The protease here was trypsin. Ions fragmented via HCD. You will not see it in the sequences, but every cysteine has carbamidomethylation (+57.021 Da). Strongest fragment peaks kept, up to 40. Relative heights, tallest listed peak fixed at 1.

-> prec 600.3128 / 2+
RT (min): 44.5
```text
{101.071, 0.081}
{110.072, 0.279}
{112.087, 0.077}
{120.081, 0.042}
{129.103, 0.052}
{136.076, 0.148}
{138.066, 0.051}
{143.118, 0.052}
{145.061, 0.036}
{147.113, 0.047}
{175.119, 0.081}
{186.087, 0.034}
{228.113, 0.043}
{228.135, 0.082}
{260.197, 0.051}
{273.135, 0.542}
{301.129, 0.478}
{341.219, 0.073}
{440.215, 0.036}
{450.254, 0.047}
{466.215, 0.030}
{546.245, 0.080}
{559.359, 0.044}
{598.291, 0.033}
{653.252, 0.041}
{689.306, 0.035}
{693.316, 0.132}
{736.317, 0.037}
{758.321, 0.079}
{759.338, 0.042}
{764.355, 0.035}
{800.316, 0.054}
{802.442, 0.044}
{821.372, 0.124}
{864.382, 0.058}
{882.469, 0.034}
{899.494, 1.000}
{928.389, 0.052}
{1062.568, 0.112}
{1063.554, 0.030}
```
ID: HYPNEVIATR
Estimated confidence: 0.99
Mods: none
Calculated mass: 1198.6095 Da
Explained intensity: 66%
Cleavages seen: 5 of 9
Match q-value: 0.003
Specificity: one end was not made by the enzyme
Peak assignments: 110.07 immonium H, 112.09 immonium R-NH3, 136.08 immonium Y, 175.12 y1+, 273.14 a2+, 301.13 b2+, 440.22 int(PNEV), 450.25 y8++, 559.36 y5+, 802.44 y7+, 882.47 y8-NH3+, 899.49 y8+, 1062.57 y9+